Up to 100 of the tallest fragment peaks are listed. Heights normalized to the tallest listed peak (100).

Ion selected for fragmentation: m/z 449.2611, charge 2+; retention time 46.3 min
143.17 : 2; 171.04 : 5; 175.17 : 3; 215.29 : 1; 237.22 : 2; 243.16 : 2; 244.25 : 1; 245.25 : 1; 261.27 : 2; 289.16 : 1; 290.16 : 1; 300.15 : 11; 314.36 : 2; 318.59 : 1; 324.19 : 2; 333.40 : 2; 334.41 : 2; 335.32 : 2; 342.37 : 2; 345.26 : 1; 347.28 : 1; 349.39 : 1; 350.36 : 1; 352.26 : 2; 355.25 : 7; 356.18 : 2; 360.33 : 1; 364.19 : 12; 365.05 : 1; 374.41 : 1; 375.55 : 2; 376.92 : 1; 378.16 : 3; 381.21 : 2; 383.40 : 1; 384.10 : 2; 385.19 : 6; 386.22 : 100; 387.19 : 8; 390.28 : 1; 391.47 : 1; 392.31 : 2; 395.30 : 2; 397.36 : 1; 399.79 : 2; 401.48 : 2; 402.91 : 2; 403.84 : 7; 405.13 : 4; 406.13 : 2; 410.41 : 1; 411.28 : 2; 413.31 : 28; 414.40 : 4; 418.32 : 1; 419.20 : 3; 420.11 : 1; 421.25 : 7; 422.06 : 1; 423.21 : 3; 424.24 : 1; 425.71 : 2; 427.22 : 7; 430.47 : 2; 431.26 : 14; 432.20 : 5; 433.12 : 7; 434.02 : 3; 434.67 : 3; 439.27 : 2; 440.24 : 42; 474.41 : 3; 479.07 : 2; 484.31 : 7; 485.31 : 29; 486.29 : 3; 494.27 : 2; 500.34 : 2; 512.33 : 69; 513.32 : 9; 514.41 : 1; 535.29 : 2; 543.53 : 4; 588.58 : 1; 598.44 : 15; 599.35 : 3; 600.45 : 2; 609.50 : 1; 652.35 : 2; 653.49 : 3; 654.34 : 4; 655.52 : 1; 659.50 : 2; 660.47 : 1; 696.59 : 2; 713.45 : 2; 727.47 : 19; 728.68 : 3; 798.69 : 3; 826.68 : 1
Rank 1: VAELVPGGR
Estimated probability: 99%
Modifications: none
Precursor mass error: -0.4 ppm
Share of listed intensity explained: 65%
Bonds covered: 5 of 8
Protein match: Signal peptide peptidase SppA, 36K type (sppA, Q1D9H3)
Residues: 508-516
Organism: Myxococcus xanthus
Labelled peaks: b2 = 171.04, y1 = 175.17, y5^2 = 243.16, b3 = 300.15, y7^2 = 364.19, y4 = 386.22, y4 13C = 387.19, b4 = 413.31, b4 13C = 414.40, parent-H2O^2 = 440.24, a5 = 484.31, y5 = 485.31, y5 13C = 486.29, b5 = 512.33, b5 13C = 513.32, y6 = 598.44, y6 13C = 599.35, y7 = 727.47

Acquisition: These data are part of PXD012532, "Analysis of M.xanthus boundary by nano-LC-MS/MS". The sample was sourced from Myxococcus xanthus DK 1622. Sample details: strain: DK1622; material: colony cells from interaction zone; medium: CTT agar (1.5%); pairing: wild type with wild type (non-boundary); genotype: wild type. The peptides come from proteins digested with trypsin. How were the spectra acquired? On LTQ Orbitrap Velos, using CID. MS2 resolution: low (0.5 m/z tolerance).